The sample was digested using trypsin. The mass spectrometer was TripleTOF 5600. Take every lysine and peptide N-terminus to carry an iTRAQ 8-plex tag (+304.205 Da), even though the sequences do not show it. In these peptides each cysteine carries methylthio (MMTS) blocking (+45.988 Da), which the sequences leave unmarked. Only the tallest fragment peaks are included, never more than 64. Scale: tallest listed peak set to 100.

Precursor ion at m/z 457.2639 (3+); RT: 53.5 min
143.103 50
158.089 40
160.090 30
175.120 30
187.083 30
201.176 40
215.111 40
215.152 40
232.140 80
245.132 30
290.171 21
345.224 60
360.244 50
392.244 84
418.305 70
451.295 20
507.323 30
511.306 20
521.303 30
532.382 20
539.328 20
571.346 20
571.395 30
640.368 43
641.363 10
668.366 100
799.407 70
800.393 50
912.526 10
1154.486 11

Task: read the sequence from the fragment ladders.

At charge 3+, a precursor m/z of 457.2639 gives a neutral mass of 1368.770 Da.

The y ions, taken from the C-terminus, build up from water plus a proton (19.018):
y1 175.120: +156.102 = R
y2 232.140: +57.020 = G
y3 345.224: +113.084 = L/I
y5 571.395: +226.171 = tentatively L/I + L/I
From the last y ion to the whole peptide (MH+): 798.38 = a gap (residues unknown)

The b ladder begins at 1.007 (a proton) and is read from the N-terminus:
b1 392.244: +391.237 = S with the terminal +304.21
b3 668.366: +276.122 = a gap, perhaps E + F
b4 799.407: +131.041 = M

So far the sequence reads S{276.122}M{226.171}LGR, with masses in place of the unread parts. Any L could be I.

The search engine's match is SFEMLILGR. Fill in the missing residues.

276.122 = FE (calculated 276.111)
226.171 = LI (calculated 226.168)
Total: 1368.774 Da calculated, 1368.770 Da from the precursor.

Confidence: secure
Fragment annotation: 175.12: y1+; 232.14: y2+; 345.22: y3+; 571.40: y5+; 392.24: b1+; 668.37: b3+; 799.41: b4+; 215.11: y2-NH3+; 521.30: b2-H2O+; 640.37: a3+; 245.13: internal ML